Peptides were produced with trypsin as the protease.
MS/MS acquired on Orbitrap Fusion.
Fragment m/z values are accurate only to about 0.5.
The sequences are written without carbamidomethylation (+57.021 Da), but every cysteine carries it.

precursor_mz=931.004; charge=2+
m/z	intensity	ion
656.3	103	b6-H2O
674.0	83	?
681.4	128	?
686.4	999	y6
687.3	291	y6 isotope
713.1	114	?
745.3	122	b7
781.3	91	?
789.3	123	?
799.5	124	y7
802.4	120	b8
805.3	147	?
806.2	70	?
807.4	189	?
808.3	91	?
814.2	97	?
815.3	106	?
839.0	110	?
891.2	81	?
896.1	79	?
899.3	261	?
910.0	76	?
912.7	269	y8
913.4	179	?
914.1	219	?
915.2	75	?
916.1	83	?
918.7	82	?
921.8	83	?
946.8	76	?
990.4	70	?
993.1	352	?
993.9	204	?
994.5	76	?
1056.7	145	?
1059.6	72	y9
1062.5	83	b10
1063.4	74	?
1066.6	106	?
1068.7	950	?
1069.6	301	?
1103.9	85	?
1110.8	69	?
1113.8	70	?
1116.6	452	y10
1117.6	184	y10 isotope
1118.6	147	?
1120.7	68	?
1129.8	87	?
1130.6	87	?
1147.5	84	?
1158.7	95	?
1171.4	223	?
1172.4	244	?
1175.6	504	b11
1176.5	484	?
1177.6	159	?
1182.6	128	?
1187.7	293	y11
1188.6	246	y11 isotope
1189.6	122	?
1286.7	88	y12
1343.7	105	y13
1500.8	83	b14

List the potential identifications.
- WAM[Oxidation]LGVAGM[Oxidation]LIPDLLTK (0.98)

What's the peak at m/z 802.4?
The m/z 802.4 peak is b8, meaning the first 8 residues (WAMLGVAG), charge 1+.

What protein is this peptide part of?
Chlorophyll a-b binding protein, chloroplastic (KP509_21G064400, A0A8T2SAN7), residues 101 to 117 (shared; other genes: 1).

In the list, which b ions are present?
b7, b8, b10, b11 and b14.